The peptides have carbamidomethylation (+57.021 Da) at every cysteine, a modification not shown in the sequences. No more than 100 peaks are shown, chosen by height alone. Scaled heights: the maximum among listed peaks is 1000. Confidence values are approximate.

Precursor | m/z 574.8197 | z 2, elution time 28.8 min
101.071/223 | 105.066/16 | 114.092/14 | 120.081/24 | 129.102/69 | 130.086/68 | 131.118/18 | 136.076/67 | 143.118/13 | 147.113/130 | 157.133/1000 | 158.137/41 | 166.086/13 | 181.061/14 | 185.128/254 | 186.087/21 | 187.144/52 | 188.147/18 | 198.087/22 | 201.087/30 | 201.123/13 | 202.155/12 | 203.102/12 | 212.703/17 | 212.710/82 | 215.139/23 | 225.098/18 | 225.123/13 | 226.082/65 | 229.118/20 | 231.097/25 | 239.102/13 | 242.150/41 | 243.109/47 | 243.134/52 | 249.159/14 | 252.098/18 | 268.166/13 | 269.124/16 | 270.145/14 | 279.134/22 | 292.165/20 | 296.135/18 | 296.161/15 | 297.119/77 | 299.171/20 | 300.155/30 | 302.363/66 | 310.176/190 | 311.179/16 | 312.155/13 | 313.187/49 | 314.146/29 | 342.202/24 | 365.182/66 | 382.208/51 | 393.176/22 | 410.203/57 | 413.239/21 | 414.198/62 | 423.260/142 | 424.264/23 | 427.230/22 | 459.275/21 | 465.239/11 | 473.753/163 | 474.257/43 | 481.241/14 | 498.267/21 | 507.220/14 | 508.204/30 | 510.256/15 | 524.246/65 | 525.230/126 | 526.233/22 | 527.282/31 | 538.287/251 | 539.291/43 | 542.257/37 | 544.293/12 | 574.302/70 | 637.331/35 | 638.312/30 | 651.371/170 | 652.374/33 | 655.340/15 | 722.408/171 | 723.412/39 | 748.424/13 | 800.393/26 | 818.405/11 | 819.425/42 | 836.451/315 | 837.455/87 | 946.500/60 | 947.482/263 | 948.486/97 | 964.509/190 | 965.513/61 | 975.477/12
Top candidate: AIQNALDLYK [99%]
Modifications: none
Elemental formula: C52H85N13O16
Error: +1.0 ppm
Share of listed intensity explained: 75%
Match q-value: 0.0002
Observed mass: 1147.625 Da
Explained peaks: 101.071: immonium Q; 129.102: y1-H2O; 130.086: y1-NH3; 136.076: immonium Y; 147.113: y1; 157.133: a2; 158.137: a2 13C; 185.128: b2; 186.087: internal-NA; 201.123: internal-LD-CO; 229.118: internal-LD; 242.150: internal-IQ; 243.109: internal-QN; 292.165: y2-H2O; 296.161: b3-NH3; 299.171: internal-NAL; 300.155: internal-ALD; 310.176: y2; 311.179: y2 13C; 313.187: b3; 314.146: internal-QNA; 342.202: internal-LDL; 410.203: b4-NH3; 413.239: internal-ALDL; 414.198: internal-NALD; 423.260: y3; 424.264: y3 13C; 427.230: b4; 473.753: y8-H2O++; 474.257: y8-H2O++ 13C; 481.241: b5-NH3; 498.267: b5; 538.287: y4; 539.291: y4 13C; 651.371: y5; 652.374: y5 13C; 722.408: y6; 723.412: y6 13C; 819.425: y7-NH3; 836.451: y7; 837.455: y7 13C; 946.500: y8-H2O; 947.482: y8-NH3; 948.486: y8-NH3 13C; 964.509: y8; 965.513: y8 13C

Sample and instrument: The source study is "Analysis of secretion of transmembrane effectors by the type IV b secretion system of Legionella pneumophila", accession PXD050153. Biological source: Legionella pneumophila. Protease: trypsin. Instrument: Q Exactive, HCD.